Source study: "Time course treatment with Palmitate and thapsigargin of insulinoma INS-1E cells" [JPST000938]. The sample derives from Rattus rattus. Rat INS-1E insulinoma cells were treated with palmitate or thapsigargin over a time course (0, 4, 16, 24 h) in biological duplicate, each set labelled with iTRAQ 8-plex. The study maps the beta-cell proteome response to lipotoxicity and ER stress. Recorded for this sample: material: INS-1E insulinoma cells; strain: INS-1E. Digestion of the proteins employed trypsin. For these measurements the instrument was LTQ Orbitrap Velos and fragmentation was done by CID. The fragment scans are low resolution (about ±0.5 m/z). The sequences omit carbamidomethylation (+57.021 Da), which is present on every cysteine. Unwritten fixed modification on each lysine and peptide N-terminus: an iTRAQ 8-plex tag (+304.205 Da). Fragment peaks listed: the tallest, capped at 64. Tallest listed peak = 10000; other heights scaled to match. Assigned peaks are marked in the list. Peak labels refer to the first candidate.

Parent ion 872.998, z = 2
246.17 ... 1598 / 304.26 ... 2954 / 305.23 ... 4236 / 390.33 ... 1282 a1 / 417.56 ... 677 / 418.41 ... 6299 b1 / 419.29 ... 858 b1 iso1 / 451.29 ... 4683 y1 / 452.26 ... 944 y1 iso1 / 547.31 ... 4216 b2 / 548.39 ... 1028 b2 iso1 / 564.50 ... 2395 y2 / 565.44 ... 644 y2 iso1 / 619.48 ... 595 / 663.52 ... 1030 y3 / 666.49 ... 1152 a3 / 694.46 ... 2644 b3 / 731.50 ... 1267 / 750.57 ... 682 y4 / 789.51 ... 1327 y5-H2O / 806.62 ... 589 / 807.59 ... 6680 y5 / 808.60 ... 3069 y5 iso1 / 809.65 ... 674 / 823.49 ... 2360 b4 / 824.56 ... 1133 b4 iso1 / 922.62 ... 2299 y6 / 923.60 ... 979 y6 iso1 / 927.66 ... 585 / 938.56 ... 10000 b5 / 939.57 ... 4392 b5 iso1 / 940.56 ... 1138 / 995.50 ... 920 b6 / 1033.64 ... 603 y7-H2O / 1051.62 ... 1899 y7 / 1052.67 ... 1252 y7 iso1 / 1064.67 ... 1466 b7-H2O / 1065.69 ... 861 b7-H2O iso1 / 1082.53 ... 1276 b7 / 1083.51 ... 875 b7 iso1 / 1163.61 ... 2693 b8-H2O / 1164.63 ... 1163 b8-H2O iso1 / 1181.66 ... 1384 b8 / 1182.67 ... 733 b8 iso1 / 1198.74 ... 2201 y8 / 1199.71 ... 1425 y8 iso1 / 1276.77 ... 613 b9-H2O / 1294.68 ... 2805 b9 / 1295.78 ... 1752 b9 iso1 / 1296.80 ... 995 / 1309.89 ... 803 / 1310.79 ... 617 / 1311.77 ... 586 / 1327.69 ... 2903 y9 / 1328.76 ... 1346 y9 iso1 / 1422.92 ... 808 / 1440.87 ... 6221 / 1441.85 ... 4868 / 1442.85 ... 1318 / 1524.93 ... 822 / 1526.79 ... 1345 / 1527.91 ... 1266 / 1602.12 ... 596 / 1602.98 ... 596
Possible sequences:
1. LEFEDGSVLK 0.99
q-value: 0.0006
Precursor neutral mass: 1743.981 Da
Residues whose order the peaks leave open: none